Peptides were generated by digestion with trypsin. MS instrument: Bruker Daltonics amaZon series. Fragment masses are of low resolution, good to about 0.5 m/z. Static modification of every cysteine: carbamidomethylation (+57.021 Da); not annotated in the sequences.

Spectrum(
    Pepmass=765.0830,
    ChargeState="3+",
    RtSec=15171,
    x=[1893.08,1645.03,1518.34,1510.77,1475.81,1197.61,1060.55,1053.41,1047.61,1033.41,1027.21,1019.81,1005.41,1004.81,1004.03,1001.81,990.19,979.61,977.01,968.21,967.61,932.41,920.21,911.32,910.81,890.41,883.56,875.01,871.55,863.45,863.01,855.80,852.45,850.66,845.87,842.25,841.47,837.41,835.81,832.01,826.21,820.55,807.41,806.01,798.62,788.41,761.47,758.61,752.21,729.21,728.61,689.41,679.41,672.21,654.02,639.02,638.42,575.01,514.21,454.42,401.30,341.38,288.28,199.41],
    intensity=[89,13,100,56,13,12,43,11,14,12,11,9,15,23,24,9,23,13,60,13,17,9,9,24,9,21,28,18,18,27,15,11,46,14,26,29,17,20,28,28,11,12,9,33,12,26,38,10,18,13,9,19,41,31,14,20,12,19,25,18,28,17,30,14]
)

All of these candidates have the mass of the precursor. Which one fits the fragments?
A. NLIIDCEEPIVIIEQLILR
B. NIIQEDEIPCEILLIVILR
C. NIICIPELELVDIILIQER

A. Matched b and y ions stand at 13 for A, 7 for B and 3 for C.

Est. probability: 99%
Explained peaks: 288.28 [y2], 341.38 [b3], 401.30 [y3], 454.42 [b4], 514.21 [y4], 654.02 [y11(2+)], 729.21 [b6], 841.47 [b7-NH3], 863.45 [y14(2+)], 890.41 [b15(2+)], 968.21 [y16-H2O(2+)], 977.01 [y16(2+)], 979.61 [y8-H2O], 1004.03 [b17(2+)], 1060.55 [b18(2+)], 1197.61 [b10], 1893.08 [b16]